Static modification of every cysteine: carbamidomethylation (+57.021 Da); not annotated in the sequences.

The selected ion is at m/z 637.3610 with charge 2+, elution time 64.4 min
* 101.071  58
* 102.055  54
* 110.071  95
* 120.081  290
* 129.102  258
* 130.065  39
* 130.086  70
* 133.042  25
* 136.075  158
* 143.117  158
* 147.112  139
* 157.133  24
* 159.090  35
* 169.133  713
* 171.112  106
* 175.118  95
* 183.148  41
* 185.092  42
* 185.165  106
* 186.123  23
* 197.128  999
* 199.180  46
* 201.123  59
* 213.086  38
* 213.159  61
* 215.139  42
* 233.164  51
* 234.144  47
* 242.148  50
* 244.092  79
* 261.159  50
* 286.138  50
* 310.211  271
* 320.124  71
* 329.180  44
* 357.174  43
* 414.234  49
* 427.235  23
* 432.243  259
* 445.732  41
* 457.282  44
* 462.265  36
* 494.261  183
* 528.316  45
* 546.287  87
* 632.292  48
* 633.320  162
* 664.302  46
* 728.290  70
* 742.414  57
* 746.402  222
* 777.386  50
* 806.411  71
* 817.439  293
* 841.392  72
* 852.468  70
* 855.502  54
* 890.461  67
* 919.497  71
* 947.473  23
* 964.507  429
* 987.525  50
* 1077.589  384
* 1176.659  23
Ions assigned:
- 147.11: y1 +K
- 234.14: y2 +S
- 432.24: y4 +PT
- 546.29: y5 +N
- 633.32: y6 +S
- 746.40: y7 +L
- 817.44: y8 +A
- 964.51: y9 +F
- 1077.59: y10 +I
- 1176.66: y11 +V
- 197.13: b2 +PV
- 310.21: b3 +I
- 457.28: b4 +F
- 528.32: b5 +A
- 129.10: y1-18
- 130.09: y1-17
- 414.23: y4-18
- 947.47: y9-17
- 169.13: a2
- 185.17: internal VI-28
- 201.12: internal LS
- 213.16: internal VI
- 233.16: internal IF-28
- 261.16: internal IF
- 286.14: internal PTS
- 120.08: imm(F)
Interpretation: PVIFALSNPTSK
Posterior probability: 99%
Modified residues: none
Molecular formula: C59H96N14O17
Error: -0.3 ppm
Share of listed intensity explained: 69%
Bond coverage: 10 of 11
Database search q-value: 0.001

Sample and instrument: Taxonomy: Nasonia vitripennis. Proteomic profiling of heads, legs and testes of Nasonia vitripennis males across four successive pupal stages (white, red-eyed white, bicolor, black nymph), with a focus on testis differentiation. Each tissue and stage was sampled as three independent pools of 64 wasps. Protein digestion was performed with trypsin. Instrument: Q Exactive HF.